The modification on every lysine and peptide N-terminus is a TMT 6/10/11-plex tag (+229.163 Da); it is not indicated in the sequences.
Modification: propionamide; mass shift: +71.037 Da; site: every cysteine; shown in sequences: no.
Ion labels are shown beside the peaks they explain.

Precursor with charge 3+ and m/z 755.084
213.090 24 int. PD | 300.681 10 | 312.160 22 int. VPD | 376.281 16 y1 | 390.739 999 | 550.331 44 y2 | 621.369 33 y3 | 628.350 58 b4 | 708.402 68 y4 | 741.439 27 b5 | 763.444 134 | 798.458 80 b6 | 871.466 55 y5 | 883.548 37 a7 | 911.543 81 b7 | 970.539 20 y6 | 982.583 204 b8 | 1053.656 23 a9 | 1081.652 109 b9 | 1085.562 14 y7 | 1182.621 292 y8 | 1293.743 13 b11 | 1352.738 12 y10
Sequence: GFGHIGIAVPDVYSACK
Chance of being right: 99%
Modified residues: only the fixed ones
Chemical formula: C98[13C]8H165N23[15N]2O27S
Share of listed intensity explained: 52%
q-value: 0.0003
Protein: Lactoylglutathione lyase (Glo1, Q9CPU0)
Organism: Mus musculus
Neutral mass: 2262.230 Da
Order not fixed by the main ion series: G1-H4

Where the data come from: The sample material stems from Mus musculus. The sample: material: brain myelin; mixed conditions: wild type and FA2H knockout at 6, 13 and 17 months. Proteolytic enzyme: trypsin. Measurements were performed with LTQ Orbitrap Velos as the instrument. The peak lists were processed by MaxQuant, which moves fragments of known charge to their 1+ m/z.